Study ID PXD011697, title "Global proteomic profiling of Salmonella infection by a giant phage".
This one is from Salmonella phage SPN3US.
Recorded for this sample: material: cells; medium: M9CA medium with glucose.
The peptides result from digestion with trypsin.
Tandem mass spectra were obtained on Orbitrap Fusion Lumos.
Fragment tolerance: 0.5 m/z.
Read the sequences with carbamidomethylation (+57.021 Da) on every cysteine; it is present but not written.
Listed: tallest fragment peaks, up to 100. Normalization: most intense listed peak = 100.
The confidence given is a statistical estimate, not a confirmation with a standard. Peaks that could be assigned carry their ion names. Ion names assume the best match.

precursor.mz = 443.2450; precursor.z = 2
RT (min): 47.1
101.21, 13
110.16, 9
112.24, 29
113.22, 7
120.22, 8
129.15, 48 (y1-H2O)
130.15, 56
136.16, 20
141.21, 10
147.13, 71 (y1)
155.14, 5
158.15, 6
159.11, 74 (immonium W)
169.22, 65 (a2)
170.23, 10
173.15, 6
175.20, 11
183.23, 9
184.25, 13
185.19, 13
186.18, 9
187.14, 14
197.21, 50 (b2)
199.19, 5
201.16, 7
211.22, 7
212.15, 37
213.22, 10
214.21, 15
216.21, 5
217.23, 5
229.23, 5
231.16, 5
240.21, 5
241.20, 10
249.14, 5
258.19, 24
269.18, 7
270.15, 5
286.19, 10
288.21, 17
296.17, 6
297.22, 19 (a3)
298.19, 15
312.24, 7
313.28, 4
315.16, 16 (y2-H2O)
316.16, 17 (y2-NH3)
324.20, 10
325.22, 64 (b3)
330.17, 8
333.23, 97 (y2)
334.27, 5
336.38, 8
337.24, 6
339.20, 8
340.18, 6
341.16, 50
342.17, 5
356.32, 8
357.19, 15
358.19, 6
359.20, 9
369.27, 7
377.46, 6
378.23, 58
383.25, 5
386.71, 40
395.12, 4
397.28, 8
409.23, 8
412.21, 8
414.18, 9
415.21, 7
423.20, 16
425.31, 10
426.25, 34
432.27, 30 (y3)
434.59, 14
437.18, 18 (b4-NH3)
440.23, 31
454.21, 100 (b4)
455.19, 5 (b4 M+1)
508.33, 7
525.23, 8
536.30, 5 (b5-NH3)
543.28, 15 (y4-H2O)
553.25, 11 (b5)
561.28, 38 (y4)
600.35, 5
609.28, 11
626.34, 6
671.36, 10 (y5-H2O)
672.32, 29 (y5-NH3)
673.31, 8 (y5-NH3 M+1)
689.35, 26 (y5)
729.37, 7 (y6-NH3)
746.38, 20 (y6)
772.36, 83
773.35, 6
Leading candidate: [Delta:H(2)C(2)]-LGQEVWK - very likely
Explained intensity: 46%
Bonds covered: 6 of 6
Stretches of unproven order: none